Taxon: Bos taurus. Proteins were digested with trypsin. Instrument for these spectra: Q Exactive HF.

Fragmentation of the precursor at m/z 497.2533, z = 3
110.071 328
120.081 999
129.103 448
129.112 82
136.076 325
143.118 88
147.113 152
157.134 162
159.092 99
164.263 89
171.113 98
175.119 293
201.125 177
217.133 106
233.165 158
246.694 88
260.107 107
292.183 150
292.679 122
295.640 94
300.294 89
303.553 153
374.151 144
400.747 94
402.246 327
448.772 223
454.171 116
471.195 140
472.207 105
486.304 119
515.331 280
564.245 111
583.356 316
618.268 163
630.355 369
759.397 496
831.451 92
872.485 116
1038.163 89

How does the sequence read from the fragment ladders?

Precursor: m/z 497.2533; charge: 3+; neutral mass: 1488.738 Da.

Take water plus a proton (19.018) as the start and read the y series from the C-terminus:
y1 175.119: +156.101 = R
y3 402.246: +227.127 = possibly A + R, or L/I + N, or Q + V (order not shown)
y4 515.331: +113.085 = L/I
y5 630.355: +115.024 = D
y6 759.397: +129.042 = E
y7 872.485: +113.088 = L/I
Last y -> MH+ (whole peptide): 617.26 = a gap of unknown composition

The b-ion series, read from the N-terminus, with a start of 1.007 (one proton):
b2 260.107: +259.100 = possibly M + Q (order not shown)
b3 374.151: +114.044 = N
b4 471.195: +97.044 = P
b5 618.268: +147.073 = F

What the steps support is [259.100]NPFLEDL[227.127]R; they leave the rest open. L is written for L/I.

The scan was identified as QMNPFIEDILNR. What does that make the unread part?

QM weighs 259.099, for the gap of 259.100.
LN weighs 227.127, for the gap of 227.127.
Its calculated mass is 1488.739 Da, and the precursor gives 1488.738.

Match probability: 99%
Interpreted peaks: [(175.12, "y1 +R"), (402.25, "y3 +LN"), (515.33, "y4 +I"), (630.36, "y5 +D"), (759.40, "y6 +E"), (872.49, "y7 +I"), (260.11, "b2 +QM"), (374.15, "b3 +N"), (471.20, "b4 +P"), (618.27, "b5 +F"), (454.17, "b4-NH3"), (120.08, "immonium F"), (129.11, "immonium R")]